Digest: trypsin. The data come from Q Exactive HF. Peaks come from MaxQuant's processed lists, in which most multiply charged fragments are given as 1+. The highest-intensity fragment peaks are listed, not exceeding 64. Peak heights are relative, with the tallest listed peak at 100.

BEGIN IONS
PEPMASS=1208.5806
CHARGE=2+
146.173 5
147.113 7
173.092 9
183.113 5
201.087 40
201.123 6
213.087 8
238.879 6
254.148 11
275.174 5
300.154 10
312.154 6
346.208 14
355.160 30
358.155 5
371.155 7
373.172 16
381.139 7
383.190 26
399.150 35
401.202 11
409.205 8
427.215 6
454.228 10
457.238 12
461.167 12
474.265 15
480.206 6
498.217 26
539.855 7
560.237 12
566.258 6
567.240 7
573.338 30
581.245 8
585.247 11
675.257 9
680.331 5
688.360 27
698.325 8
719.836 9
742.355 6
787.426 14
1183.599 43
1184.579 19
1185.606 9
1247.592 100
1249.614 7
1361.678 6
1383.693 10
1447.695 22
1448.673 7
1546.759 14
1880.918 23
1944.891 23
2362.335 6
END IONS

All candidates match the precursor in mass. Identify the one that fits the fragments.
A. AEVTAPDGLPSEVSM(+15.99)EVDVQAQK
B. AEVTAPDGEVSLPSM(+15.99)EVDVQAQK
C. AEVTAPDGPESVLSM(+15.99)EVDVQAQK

Answer: B (AEVTAPDGEVSLPSM(+15.99)EVDVQAQK).

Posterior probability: 99%
Matched peaks:
mz,ion
1247.592,y11
1183.599,y11-CH4SO
201.087,b2
399.150,PDGE internal
573.338,y5
688.360,y6
498.217,PDGEV internal
383.190,b4-H2O
1880.918,y18-CH4SO
1944.891,y18
1447.695,y13
373.172,GEVS internal
474.265,y4
346.208,y3
1546.759,y14
787.426,y7
461.167,PSM(+15.99)E internal
560.237,PSM(+15.99)EV internal
457.238,y4-NH3
401.202,b4
585.247,PDGEVS internal
454.228,b5-H2O
300.154,b3
173.092,a2
213.087,PD internal
147.113,y1
201.123,VT internal
183.113,VT-H2O internal
275.174,y2